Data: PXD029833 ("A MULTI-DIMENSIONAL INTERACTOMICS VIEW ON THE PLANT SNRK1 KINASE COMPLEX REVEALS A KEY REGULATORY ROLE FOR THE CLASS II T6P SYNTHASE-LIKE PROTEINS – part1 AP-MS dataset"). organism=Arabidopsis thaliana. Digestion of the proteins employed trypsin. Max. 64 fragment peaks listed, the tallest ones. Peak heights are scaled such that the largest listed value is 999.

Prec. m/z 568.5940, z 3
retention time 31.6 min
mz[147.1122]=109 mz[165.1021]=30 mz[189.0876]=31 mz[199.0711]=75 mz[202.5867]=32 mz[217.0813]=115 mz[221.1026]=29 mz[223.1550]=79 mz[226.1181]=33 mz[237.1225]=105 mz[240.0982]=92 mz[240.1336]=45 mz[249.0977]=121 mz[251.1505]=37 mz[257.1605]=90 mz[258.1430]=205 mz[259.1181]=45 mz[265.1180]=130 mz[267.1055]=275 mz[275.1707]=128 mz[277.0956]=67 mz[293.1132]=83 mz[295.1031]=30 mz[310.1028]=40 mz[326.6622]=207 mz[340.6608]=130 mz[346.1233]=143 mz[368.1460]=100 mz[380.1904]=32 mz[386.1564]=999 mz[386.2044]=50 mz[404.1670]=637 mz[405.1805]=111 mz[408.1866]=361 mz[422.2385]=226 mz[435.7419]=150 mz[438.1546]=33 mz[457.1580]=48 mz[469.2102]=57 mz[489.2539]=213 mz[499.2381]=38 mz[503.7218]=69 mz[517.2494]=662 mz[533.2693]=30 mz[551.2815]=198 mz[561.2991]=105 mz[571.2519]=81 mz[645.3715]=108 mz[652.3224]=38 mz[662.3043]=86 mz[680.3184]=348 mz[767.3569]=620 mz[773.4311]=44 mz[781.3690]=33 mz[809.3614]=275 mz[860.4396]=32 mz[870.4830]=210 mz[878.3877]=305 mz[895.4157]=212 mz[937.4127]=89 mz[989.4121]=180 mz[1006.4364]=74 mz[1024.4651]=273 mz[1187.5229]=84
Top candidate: HEHIYEQSEEFQK
Probability: 0.99
Modifications: none
Backbone bonds with an ion: 10 of 12
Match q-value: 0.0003
From protein: Chaperone DnaJ-domain superfamily protein (At5g22080, Q9C580)
Position in protein: 134-146
Species: Arabidopsis thaliana
Neutral mass: 1702.760 Da
Order not fixed by the main ion series: H1-E2, S8-E9
Marked peaks:
y1 147.1122
internal SE-CO 189.0876
internal SE-H2O 199.0711
b3++ 202.5867
internal SE 217.0813
internal HI-CO 223.1550
b2-H2O 249.0977
internal HI 251.1505
y2-H2O 257.1605
y2-NH3 258.1430
internal YE-CO 265.1180
b2 267.1055
y2 275.1707
internal YE 293.1132
b5++ 340.6608
internal SEE 346.1233
internal EHI 380.1904
b3-H2O 386.1564
b3 404.1670
b6++ 405.1805
y3 422.2385
b7++ 469.2102
a4 489.2539
b4-H2O 499.2381
b8-H2O++ 503.7218
b4 517.2494
y4-H2O 533.2693
y4 551.2815
a5 652.3224
b5-H2O 662.3043
b5 680.3184
y6 767.3569
b6 809.3614
y7-NH3 878.3877
y7 895.4157
b7 937.4127
b8-H2O 1006.4364
y9 1187.5229